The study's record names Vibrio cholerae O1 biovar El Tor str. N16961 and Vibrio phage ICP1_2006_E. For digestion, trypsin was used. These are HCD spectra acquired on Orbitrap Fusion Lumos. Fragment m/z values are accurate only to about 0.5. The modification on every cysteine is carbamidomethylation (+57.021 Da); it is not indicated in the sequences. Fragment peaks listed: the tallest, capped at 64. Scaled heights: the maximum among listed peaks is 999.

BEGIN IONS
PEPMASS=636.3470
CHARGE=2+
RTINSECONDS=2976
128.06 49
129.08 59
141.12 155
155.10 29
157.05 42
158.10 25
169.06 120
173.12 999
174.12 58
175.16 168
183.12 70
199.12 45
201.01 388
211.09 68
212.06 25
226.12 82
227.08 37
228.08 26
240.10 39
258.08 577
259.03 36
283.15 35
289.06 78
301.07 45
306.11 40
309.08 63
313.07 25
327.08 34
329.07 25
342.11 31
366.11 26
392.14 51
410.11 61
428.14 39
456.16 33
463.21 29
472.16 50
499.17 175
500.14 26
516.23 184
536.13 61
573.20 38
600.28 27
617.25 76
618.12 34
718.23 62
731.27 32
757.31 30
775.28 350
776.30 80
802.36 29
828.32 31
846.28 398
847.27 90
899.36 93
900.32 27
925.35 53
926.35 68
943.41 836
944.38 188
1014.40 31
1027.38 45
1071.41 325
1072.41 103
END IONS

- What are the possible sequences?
  TVGAPAGTTPIMR
Conf.: very strong, 99%

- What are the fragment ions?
  y(1)-H2O: 157.05
a(2): 173.12
y(1): 175.16
b(2)-H2O: 183.12
b(2): 201.01
b(3)-H2O: 240.10
b(3): 258.08
y(2)-NH3: 289.06
a(4): 301.07
y(2): 306.11
b(4): 329.07
y(9)²⁺: 472.16
y(4)-NH3: 499.17
y(4)-NH3 isotope: 500.14
y(4): 516.23
y(5)-NH3: 600.28
y(5): 617.25
y(5) isotope: 618.12
y(6): 718.23
y(7)-H2O: 757.31
y(7): 775.28
y(7) isotope: 776.30
y(8)-H2O: 828.32
y(8): 846.28
y(8) isotope: 847.27
y(9)-H2O: 925.35
y(9)-NH3: 926.35
y(9): 943.41
y(9) isotope: 944.38
y(10): 1014.40
y(11): 1071.41
y(11) isotope: 1072.41

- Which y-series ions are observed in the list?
  y1, y2, y4, y5, y6, y7, y8, y9, y10 and y11.

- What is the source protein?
  Uncharacterized protein ORF71 (ORF71, F1D193, Vibrio phage), residues 106 to 118.